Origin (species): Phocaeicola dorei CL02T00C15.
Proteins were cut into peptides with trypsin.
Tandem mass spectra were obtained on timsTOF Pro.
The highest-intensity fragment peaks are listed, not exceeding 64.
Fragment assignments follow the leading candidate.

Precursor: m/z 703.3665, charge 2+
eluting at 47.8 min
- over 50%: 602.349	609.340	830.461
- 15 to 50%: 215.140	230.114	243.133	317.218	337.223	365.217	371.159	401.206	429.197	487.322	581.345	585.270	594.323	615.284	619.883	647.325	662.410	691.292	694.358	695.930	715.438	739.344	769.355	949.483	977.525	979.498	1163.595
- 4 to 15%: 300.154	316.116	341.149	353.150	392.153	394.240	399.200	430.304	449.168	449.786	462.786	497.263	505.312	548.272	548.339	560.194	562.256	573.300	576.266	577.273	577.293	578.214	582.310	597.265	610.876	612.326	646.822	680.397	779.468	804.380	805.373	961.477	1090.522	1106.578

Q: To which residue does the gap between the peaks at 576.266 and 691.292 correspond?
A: Gap of 115.026 observed, consistent with residue mass 115.027 for aspartate (D).

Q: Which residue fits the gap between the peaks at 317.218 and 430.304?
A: The gap amounts to 113.086; the matching residue is leucine or isoleucine (L/I) at residue mass 113.084.

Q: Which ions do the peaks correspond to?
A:
  215.140 a2+
  243.133 b2+
  300.154 b3+
  316.116 int EGE
  317.218 y3+
  401.206 a4+
  429.197 b4+
  430.304 y4+
  449.168 int GEFD
  487.322 y5+
  548.272 a5+
  573.300 y11-H2O++
  576.266 b5+
  602.349 y6+
  646.822 y12++
  691.292 b6+
  694.358 precursor-H2O++
  715.438 y7+
  804.380 b7+
  830.461 y8+
  977.525 y9+
  1106.578 y10+
  1163.595 y11+

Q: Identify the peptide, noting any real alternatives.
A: LEGEFDLN[+0.9840]GILGK
Certainty: high, 99%
Alternatives: n/a